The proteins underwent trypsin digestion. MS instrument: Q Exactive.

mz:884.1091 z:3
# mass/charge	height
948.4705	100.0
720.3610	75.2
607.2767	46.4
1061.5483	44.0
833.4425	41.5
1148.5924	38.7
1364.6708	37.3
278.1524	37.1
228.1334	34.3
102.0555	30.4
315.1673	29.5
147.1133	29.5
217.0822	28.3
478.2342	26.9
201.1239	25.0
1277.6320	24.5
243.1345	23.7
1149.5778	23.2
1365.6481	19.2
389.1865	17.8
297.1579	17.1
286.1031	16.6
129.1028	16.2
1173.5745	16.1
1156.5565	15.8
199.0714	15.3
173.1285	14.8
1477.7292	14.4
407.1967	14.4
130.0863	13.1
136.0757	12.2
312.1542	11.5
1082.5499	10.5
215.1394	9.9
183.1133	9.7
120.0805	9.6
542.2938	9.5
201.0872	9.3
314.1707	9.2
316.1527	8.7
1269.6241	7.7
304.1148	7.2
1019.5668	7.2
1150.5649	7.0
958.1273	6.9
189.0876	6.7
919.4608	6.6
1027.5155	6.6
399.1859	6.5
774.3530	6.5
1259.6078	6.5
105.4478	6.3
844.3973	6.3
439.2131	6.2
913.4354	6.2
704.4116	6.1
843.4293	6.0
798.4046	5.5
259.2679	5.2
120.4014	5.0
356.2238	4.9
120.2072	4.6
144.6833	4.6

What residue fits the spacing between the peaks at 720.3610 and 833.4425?
The observed gap, 113.0815, agrees with the residue mass of leucine or isoleucine (L/I), 113.0841.

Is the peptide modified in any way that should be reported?
No, there is none to report.

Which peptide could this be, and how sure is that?
- INSLNTNSSLELSESLDILEAEMK, probability 99%

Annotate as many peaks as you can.
y1 = 147.1133 | y2 = 278.1524 | y3 = 407.1967 | y4 = 478.2342 | y5 = 607.2767 | y6 = 720.3610 | y7 = 833.4425 | y8 = 948.4705 | y9 = 1061.5483 | y10 = 1148.5924 | y11 = 1277.6320 | y12 = 1364.6708 | b2 = 228.1334 | b3 = 315.1673 | b5 = 542.2938 | b11 = 1173.5745 | y1-H2O = 129.1028 | y1-NH3 = 130.0863 | y3-H2O = 389.1865 | y11-H2O = 1259.6078 | b3-H2O = 297.1579 | b9-H2O = 913.4354 | b10-NH3 = 1027.5155 | b11-NH3 = 1156.5565 | b12-NH3 = 1269.6241 | internal SL-CO = 173.1285 | internal SL-H2O = 183.1133 | internal SE-CO = 189.0876 | internal SE-H2O = 199.0714 | internal EA = 201.0872 | internal SL = 201.1239 | internal LE-CO = 215.1394 | internal SE = 217.0822 | internal LE = 243.1345 | internal SES-H2O = 286.1031 | internal SES = 304.1148 | internal LEA = 314.1707 | internal SLD = 316.1527 | imm. E = 102.0555

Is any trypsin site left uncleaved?
Zero.